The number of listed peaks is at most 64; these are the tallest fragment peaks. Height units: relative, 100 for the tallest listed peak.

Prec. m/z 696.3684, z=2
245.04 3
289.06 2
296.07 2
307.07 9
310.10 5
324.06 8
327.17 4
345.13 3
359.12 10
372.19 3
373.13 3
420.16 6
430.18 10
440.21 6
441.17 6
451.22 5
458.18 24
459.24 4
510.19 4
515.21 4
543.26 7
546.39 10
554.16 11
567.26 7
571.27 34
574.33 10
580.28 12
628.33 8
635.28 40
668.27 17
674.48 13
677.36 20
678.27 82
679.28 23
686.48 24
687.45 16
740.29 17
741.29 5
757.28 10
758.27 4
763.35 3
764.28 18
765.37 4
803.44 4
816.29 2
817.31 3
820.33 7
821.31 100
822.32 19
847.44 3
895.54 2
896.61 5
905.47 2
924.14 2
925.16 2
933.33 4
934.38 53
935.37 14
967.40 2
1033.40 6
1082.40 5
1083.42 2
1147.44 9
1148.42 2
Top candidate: IMNVIGEPIDER[+6.0201]
Chance of being right: 0.99
Also possible: none
Intensity explained: 59% | From protein: ATP synthase F(1) complex subunit beta, mitochondrial (ATP5F1B, P06576) | Position in protein: 144-155 | Protein's organism: Homo sapiens
Marked peaks:
y7: 821.31
y8: 934.38
y5: 635.28
b5: 571.27
b4: 458.18
y7 isotope: 822.32
y6: 764.28
b7-17: 740.29
y8 isotope: 935.37
b5-17: 554.16
b3: 359.12
a4: 430.18
y10^2: 574.33
b7: 757.28
y10: 1147.44
b6: 628.33
a5: 543.26
y9: 1033.40
b4-17: 441.17
b4-18: 440.21
b7-17 isotope: 741.29
b10: 1082.40
y2: 310.10
y6 isotope: 765.37
b4 isotope: 459.24
b7 isotope: 758.27
b2: 245.04
b9: 967.40
y10 isotope: 1148.42
b10 isotope: 1083.42

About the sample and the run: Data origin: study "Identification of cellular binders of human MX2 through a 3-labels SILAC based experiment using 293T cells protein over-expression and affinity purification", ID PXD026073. Species of origin: Homo sapiens. The sample: strain: 293T; material: cell lysate; extract: streptavidin affinity purification. Digestion was done with trypsin. Instrument | LTQ Orbitrap Velos. Fragment m/z values are accurate only to about 0.5.